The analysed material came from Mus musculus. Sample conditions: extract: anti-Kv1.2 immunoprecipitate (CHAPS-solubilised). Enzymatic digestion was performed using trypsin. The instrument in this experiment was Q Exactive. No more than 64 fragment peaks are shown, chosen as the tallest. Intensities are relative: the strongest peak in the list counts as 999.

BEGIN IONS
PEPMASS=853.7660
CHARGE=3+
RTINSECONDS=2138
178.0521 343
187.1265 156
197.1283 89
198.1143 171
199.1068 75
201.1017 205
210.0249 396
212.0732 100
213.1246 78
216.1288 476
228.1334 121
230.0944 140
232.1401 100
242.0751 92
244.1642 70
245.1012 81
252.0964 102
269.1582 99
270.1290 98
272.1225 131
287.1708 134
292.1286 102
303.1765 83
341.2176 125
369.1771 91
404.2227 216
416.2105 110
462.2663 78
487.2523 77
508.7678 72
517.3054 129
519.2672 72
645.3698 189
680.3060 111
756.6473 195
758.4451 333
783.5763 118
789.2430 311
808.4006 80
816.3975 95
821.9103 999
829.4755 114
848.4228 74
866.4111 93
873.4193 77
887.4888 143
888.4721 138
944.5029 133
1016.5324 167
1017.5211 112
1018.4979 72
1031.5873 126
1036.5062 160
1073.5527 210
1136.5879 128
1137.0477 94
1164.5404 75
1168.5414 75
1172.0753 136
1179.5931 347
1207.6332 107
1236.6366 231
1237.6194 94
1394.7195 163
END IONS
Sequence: SKAEAESLYQSK[Carboxymethyl]YEELQITAGR - 50%
Ions assigned: 199.11 = b2-17, 216.13 = b2, 232.14 = y2, 269.16 = b3-18, 272.12 = int. AEA, 287.17 = b3, 303.18 = y3, 404.22 = y4, 416.21 = b4, 487.25 = b5, 508.77 = y9^2, 517.31 = y5, 645.37 = y6, 758.45 = y7, 816.40 = b8, 887.49 = y8, 1016.53 = y9, 1137.05 = y19^2, 1164.54 = b20^2, 1179.59 = y10